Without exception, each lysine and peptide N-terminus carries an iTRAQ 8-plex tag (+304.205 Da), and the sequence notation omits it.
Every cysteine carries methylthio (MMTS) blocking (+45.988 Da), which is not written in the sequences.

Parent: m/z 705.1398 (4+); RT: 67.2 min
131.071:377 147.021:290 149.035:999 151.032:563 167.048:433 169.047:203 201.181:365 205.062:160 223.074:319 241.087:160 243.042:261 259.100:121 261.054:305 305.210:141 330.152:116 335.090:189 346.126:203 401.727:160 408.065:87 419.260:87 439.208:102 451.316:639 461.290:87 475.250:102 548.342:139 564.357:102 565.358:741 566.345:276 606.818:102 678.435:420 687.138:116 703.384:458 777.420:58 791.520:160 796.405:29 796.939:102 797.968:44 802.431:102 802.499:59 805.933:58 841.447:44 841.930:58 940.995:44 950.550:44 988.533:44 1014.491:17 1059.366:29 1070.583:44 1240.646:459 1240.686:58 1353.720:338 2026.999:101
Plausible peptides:
#1 NFHVFYQLLSGASEELLNK	0.99
Chemical formula: C116[13C]14H201N31[15N]2O36
Precursor error: -0.8 ppm
Matched intensity: 38%
From protein: Unconventional myosin-Ib (MYO1B, O43795)
Position in protein: 204-222
Neutral mass: 2816.530 Da
Fragment assignments: 451.316 y1, 565.358 y2, 678.435 y3, 791.520 y4, 419.260 b1, 703.384 b3, 401.727 b4^2, 1240.646 b7, 1353.720 b8, 777.420 b10^2, 805.933 b11^2, 841.447 b12^2, 2026.999 b15, 548.342 y2-NH3, 796.939 b11-H2O^2, 305.210 tag ion

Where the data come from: The sample originates from Homo sapiens. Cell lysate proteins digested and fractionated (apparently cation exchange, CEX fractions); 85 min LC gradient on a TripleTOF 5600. Sample details: strain: Calu-3; material: cells. Protease: trypsin. Spectra from TripleTOF 5600.